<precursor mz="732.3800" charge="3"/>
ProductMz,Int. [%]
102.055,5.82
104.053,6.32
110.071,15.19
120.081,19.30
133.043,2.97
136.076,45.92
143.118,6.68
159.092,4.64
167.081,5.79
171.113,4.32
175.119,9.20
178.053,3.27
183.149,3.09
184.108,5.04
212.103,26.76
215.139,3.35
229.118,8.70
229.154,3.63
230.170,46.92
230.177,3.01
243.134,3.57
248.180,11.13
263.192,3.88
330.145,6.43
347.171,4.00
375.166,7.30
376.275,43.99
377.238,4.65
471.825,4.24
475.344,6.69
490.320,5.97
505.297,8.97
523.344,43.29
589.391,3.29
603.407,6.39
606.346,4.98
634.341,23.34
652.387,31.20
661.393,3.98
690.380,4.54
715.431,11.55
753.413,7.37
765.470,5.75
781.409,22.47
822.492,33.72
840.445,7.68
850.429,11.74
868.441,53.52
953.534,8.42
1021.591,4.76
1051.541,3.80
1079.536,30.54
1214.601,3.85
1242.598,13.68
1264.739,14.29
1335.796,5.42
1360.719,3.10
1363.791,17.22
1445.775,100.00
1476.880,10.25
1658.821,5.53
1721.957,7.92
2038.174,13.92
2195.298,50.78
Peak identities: y1 = 376.275, y2 = 523.344, y3 = 652.387, y4 = 765.470, y5 = 822.492, y6 = 953.534, b1 = 377.238, b2 = 505.297, b3 = 634.341, b4 = 781.409, b5 = 868.441, b7 = 1079.536, b8 = 1242.598, b5-H2O = 850.429, a3 = 606.346, a4 = 753.413, a5 = 840.445, a7 = 1051.541, a8 = 1214.601, int GL-CO = 143.118, int GL = 171.113, int PN-CO = 184.108, int PN = 212.103, int LE-CO = 215.139, int LE = 243.134, int PNY = 375.166, immonium E = 102.055, immonium M = 104.053, immonium F = 120.081, immonium Y = 136.076, cleaved tag = 230.170
ID: (+229.16)-FQEFSPNYMGLEFK(+229.16)
Probability: 99%
Modifications: a TMT 6/10/11-plex tag on the N-terminus and a TMT 6/10/11-plex tag on K14; Formula: C98[13C]8H153N19[15N]2O27S; Error: +0.3 ppm; Explained intensity: 60%; Source protein: Ephrin-B1 (EFNB1, P98172); Location: 114-127; Taxon: Homo sapiens; Measured neutral mass: 2194.118 Da; Order taken from the database: P6-N7

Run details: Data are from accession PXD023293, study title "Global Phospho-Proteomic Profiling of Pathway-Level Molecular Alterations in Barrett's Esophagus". Sample: Homo sapiens. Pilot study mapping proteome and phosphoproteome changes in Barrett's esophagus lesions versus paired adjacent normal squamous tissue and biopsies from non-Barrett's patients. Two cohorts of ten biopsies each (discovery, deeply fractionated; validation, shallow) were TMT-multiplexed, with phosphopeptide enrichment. Conditions of this sample: material: esophageal biopsy; multiplexed: Barrett's esophagus, paired adjacent normal and non-Barrett's control biopsies. enzyme=trypsin. Mass spectrometer: Q Exactive HF-X. Note that fragments of known charge are reported as if singly charged.